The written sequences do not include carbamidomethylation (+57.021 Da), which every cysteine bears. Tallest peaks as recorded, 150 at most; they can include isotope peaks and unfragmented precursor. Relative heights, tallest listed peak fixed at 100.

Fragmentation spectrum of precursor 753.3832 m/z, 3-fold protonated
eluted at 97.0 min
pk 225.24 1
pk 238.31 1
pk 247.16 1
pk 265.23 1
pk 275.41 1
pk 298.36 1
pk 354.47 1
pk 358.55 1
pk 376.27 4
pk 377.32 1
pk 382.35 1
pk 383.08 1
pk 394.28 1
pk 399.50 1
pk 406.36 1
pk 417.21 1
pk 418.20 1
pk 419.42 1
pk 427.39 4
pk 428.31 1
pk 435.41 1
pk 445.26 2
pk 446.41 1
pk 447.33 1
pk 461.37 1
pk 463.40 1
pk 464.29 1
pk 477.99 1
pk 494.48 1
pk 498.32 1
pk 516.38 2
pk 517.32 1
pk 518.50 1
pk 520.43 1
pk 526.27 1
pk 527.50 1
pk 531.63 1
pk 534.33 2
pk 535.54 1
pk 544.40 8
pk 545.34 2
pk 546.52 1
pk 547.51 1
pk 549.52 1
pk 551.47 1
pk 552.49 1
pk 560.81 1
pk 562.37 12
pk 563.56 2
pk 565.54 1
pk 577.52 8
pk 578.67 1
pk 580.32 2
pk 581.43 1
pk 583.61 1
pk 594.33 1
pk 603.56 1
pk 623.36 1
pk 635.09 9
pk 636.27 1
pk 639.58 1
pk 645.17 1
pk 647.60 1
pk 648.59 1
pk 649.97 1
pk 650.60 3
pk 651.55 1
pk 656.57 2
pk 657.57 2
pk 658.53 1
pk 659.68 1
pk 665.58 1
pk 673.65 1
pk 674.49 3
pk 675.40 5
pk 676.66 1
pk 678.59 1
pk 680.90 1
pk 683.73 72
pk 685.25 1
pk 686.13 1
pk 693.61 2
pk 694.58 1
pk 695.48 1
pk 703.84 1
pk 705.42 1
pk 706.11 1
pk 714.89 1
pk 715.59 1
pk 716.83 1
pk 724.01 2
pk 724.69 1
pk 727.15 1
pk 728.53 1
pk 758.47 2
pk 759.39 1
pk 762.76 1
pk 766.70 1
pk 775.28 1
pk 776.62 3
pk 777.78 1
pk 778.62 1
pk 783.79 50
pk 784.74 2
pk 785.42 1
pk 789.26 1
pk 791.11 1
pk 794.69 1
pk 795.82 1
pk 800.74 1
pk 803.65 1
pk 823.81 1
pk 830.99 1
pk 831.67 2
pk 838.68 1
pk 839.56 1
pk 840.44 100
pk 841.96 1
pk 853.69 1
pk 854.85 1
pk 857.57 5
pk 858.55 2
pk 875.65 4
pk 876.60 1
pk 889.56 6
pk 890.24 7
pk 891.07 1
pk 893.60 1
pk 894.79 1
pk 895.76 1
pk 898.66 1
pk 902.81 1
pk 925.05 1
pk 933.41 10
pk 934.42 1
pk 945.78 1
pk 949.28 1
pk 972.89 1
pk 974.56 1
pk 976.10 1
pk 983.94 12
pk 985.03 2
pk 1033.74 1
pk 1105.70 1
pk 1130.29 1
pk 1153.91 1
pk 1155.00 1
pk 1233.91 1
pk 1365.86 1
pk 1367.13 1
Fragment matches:
376.27 → b3-H2O
377.32 → b3-H2O+i
544.40 → b10-H2O²⁺
562.37 → b5-H2O
563.56 → b5-H2O+i
577.52 → y10²⁺
580.32 → b5
581.43 → b5+i
635.09 → y11²⁺
674.49 → y12-H2O²⁺
675.40 → b6-H2O
683.73 → y12²⁺
724.01 → y13-H2O²⁺
783.79 → y14²⁺
840.44 → y15²⁺
875.65 → b8-H2O
876.60 → b8-H2O+i
889.56 → y16²⁺
933.41 → y17²⁺
983.94 → y18²⁺
Proposed sequence: EYTSVITVPN(deam)GGHWGKWGIR
Confidence in the match: very likely, 85%
PTMs: deamidation on N10 | Molecular formula: C104H152N28O29 | Monoisotopic mass: 2257.1280 Da | Precursor error: -0.1 ppm | Backbone bonds with an ion: 8 of 19 | Protein's organism: Gallus gallus

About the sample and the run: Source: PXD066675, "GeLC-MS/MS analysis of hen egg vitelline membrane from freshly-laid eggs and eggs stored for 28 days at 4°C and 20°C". Sample origin: Gallus gallus. Proteins were cut into peptides with trypsin. Measured on LTQ Orbitrap Velos. Low-resolution MS/MS; allow 0.5 m/z on fragment masses.